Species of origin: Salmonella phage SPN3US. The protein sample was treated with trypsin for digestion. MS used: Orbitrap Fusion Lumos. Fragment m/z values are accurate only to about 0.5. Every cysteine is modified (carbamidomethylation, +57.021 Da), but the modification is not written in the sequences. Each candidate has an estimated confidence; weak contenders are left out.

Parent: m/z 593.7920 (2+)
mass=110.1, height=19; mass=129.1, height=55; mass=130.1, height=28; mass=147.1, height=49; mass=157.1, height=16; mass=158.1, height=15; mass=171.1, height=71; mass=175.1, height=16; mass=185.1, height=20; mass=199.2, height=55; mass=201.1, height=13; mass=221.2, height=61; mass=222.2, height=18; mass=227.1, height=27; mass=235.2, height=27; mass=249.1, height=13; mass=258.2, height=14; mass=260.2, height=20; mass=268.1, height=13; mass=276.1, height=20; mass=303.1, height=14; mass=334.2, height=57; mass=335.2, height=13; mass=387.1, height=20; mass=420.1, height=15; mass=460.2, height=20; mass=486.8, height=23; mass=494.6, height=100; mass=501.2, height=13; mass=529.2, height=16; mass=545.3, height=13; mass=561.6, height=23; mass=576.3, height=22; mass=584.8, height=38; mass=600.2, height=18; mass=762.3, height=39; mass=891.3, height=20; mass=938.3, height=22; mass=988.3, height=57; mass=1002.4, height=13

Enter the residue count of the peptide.
11 amino acid residues.

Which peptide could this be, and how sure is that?
PTPECAAALEK
How sure: very strong

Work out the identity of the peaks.
y1-H2O	129.1
y1	147.1
a2	171.1
b2	199.2
a3	268.1
y2	276.1
y4	460.2
y9++	494.6
y10++	545.3
precursor-H2O++	584.8
y7	762.3
y8	891.3
y9	988.3

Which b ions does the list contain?
b2.

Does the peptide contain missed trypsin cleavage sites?
Zero.

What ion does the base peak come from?
At m/z 494.6 the ion is y9++, which denotes the last 9 residues (PECAAALEK), charge 2+.

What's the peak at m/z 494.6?
That peak, m/z 494.6, is y9++: the last 9 residues (PECAAALEK), charge 2+.